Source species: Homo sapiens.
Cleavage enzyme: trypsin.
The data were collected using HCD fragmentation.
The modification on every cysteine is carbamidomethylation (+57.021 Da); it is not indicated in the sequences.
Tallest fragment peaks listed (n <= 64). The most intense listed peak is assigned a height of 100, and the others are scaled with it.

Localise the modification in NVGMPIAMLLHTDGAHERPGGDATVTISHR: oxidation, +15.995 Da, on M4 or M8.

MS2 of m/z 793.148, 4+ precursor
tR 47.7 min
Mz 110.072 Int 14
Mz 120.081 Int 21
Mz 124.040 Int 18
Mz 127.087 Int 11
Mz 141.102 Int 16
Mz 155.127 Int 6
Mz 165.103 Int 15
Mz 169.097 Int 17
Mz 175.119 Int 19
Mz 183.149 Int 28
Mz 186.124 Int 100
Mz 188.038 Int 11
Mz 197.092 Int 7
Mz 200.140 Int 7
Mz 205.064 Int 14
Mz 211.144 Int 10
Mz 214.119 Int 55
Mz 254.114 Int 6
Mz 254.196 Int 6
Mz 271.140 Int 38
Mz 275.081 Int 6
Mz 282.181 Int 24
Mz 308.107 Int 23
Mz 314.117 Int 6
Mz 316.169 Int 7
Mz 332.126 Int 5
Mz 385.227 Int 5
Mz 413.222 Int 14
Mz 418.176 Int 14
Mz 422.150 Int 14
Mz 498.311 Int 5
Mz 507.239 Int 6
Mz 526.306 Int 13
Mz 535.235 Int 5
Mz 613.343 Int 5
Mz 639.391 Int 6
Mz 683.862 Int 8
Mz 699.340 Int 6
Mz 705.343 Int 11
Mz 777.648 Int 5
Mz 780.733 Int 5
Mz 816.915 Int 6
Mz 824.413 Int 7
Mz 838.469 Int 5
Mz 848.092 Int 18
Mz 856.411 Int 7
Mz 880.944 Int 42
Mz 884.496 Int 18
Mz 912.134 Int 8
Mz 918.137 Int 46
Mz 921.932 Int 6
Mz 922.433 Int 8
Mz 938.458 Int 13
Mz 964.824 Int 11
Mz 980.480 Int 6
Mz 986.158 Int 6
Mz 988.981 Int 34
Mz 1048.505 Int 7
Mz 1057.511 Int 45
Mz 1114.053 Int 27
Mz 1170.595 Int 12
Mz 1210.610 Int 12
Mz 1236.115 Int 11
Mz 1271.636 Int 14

NVGM(ox)PIAMLLHTDGAHERPGGDATVTISHR, with M4 as the site. Putting the modification on M4 matches b4 at 418.176, y24+++ at 848.092 and y26+++ at 918.137; putting it on M8 does not.

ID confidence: very high, 99%
Assigned peaks:
110.072	immonium H
175.119	y1
183.149	internal PI-CO
186.124	a2
197.092	b2-NH3
205.064	internal GM(ox)
211.144	internal PI
214.119	b2
254.114	b3-NH3
271.140	b3
282.181	internal PIA
316.169	internal IAM
413.222	internal PIAM
418.176	b4
526.306	internal PIAML
613.343	y5
639.391	internal PIAMLL
683.862	y13++
705.343	b13++
780.733	y22+++
816.915	y15++
824.413	y23+++
848.092	y24+++
880.944	y17++
884.496	y8
918.137	y26+++
938.458	y18++
980.480	b18++
986.158	y28+++
988.981	y19++
1048.505	b20-H2O++
1057.511	b20++
1114.053	y21++
1170.595	y22++
1210.610	y12
1236.115	y23++
1271.636	y24++